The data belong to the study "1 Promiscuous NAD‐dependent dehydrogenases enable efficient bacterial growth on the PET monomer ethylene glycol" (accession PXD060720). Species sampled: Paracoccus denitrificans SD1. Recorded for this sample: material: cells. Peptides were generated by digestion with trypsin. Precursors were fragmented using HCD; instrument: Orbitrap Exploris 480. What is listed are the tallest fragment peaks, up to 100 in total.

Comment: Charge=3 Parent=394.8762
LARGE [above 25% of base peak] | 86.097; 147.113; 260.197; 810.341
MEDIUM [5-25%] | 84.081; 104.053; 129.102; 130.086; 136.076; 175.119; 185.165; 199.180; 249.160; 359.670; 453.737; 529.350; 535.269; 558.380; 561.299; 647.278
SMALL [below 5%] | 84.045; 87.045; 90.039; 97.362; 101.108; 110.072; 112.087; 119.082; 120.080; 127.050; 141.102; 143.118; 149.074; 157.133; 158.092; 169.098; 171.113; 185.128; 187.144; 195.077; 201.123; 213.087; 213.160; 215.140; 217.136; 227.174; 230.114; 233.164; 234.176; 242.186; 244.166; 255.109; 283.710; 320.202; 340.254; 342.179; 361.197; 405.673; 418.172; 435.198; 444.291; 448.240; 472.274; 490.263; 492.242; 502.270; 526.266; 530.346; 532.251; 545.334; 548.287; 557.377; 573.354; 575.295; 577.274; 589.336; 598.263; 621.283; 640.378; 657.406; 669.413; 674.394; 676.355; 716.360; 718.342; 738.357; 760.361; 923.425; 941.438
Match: LYDRYPDLK
Conf.: 99%
Modifications: none
Calculated mass: 1181.6081 Da
Matched intensity: 56%
Bond coverage: 6 of 8
Measured neutral mass: 1181.607 Da
Order not fixed by the main ion series: D3-R4, P6-D7
Fragment matches: 84.081 [Imm-K-NH3]; 86.097 [Imm-L/I]; 101.108 [Imm-K]; 112.087 [Imm-R-NH3]; 129.102 [y1-H2O]; 130.086 [y1-NH3]; 136.076 [Imm-Y]; 147.113 [y1]; 213.087 [int. PD]; 242.186 [y2-H2O]; 249.160 [a2]; 260.197 [y2]; 435.198 [int. YDR]; 453.737 [y7++]; 472.274 [y4]; 526.266 [y8-H2O++]; 532.251 [int. DRYP]; 535.269 [y8++]; 548.287 [b4]; 598.263 [int. YDRY]; 923.425 [b7]